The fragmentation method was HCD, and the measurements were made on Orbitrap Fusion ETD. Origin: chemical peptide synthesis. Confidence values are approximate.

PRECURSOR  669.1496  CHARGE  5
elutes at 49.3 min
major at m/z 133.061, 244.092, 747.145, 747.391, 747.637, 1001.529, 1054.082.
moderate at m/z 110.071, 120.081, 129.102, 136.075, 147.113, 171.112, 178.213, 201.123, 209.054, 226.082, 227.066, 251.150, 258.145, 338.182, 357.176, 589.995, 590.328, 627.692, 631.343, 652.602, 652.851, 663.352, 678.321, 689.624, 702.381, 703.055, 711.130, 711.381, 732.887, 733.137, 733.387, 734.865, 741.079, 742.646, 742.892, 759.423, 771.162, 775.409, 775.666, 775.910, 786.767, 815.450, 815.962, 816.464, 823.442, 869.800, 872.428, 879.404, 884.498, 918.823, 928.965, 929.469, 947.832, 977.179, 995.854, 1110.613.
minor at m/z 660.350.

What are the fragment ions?
imm H = 110.071 | imm F = 120.081 | y1-18 = 129.102 | imm Y = 136.075 | y1 = 147.113 | int. LG = 171.112 | b2-18 = 226.082 | b2-17 = 227.066 | b2 = 244.092 | int. HL = 251.150 | y2-18 = 258.145 | int. SHL = 338.182 | b3 = 357.176 | y15^3+ = 589.995 | int. PELHI = 590.328 | y16^3+ = 627.692 | y5 = 631.343 | y6 = 702.381 | y18^3+ = 703.055 | y13^2+ = 759.423 | y7 = 815.450 | y14^2+ = 815.962 | y14^2+ isotope = 816.464 | y22^3+ = 869.800 | y15^2+ = 884.498 | y23^3+ = 918.823 | y24^3+ = 947.832 | y26^3+ = 995.854 | y9 = 1001.529 | y18^2+ = 1054.082 | y19^2+ = 1110.613

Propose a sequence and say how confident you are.
DQLGSSFYSHLPELHIFQIKGEIANQLEK (99%)

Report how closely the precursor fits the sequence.
Since the calculated m/z is 669.1491, the error works out to +0.7 ppm.